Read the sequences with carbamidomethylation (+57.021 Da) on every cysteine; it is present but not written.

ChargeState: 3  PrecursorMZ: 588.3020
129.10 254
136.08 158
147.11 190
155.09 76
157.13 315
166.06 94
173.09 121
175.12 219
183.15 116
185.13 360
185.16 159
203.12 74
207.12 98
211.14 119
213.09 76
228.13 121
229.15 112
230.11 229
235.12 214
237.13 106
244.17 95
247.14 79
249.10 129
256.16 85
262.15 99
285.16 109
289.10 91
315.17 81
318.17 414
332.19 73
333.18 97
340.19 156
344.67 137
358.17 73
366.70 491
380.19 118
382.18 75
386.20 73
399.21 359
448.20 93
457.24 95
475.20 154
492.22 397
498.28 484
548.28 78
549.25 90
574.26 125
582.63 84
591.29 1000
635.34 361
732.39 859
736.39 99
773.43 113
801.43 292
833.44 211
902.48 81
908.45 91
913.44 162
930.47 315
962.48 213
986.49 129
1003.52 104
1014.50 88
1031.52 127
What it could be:
1) [Carbamyl]-RYEVPLETPHVHSR	99%
Precursor error: -3.9 ppm; Intensity explained: 67%; Protein: Lysosomal alpha-glucosidase (GAA, P10253); Residues: 190-203; Protein's organism: Homo sapiens; Measured neutral mass: 1761.884 Da; Residues whose order the peaks leave open: R1-E3
Peaks accounted for: 175.12 -> y1+, 262.15 -> y2+, 399.21 -> y3+, 498.28 -> y4+, 635.34 -> y5+, 318.17 -> y5++, 732.39 -> y6+, 366.70 -> y6++, 833.44 -> y7+, 962.48 -> y8+, 492.22 -> b3+, 591.29 -> b4+, 344.67 -> b5++, 801.43 -> b6+, 930.47 -> b7+, 1031.52 -> b8+, 382.18 -> y3-NH3+, 475.20 -> b3-NH3+, 574.26 -> b4-NH3+, 913.44 -> b7-NH3+, 1014.50 -> b8-NH3+, 773.43 -> a6+, 902.48 -> a7+, 1003.52 -> a8+, 582.63 -> prec-NH3+++, 183.15 -> internal-PL-CO, 207.12 -> internal-PH-CO, 211.14 -> internal-PL, 235.12 -> internal-PH, 237.13 -> internal-HV, 340.19 -> internal-PLE, 136.08 -> Imm-Y

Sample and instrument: Sample source (organism): Homo sapiens. Sample conditions: clinical group: histologically normal; time: adult; material: monocytes; extract: basic reversed-phase peptide fractionation; method: basic reversed-phase fractionation, LTQ Orbitrap Elite; fraction: 02. The sample was digested using trypsin. Spectra were acquired by HCD fragmentation.